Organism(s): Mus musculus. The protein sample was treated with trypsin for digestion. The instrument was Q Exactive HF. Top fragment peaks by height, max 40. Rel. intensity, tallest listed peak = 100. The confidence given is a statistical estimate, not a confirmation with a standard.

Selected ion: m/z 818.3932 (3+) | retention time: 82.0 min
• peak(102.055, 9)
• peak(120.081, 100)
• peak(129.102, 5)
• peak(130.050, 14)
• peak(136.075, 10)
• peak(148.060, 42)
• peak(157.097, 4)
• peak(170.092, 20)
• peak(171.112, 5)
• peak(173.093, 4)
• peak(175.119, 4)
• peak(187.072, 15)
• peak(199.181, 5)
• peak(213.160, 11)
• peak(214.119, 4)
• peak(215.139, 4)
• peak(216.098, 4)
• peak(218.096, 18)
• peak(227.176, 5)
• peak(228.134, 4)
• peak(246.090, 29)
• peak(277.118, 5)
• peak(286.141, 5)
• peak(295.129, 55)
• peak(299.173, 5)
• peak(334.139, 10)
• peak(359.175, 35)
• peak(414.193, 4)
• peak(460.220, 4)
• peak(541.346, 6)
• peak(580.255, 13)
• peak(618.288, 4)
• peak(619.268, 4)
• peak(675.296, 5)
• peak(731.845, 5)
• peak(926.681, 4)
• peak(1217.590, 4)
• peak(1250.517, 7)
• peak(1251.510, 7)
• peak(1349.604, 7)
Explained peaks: 148.060: y1 +E; 295.129: y2 +F; 580.255: y5 +VGE; 246.090: b2 +NM; 359.175: b3 +I; 460.220: b4 +T; 618.288: b6 +GT; 1250.517: b12; 1349.604: b13 +V; 130.050: y1-H2O; 277.118: y2-H2O; 619.268: y6-H2O; 218.096: a2; 129.102: internal GV-CO; 157.097: internal GV; 171.112: internal AV; 187.072: internal AD; 199.181: internal LI-CO; 213.160: internal VL; 214.119: internal GVG; 215.139: internal IT; 216.098: internal SQ; 227.176: internal LI; 228.134: internal AGV; 286.141: internal VGE; 299.173: internal VAAG; 334.139: internal GEF; 102.055: imm. E; 120.081: imm. F; 1251.510: b12 13C
Top candidate: NMITGTSQADC(cam)AVLIVAAGVGEFE
Reliability: very likely, 90%
Modifications: carbamidomethylation on C11
Formula: C104H169N27O37S2
Theoretical neutral mass: 2452.1614 Da
Mass error: -1.5 ppm
Cleavages seen: 9 of 23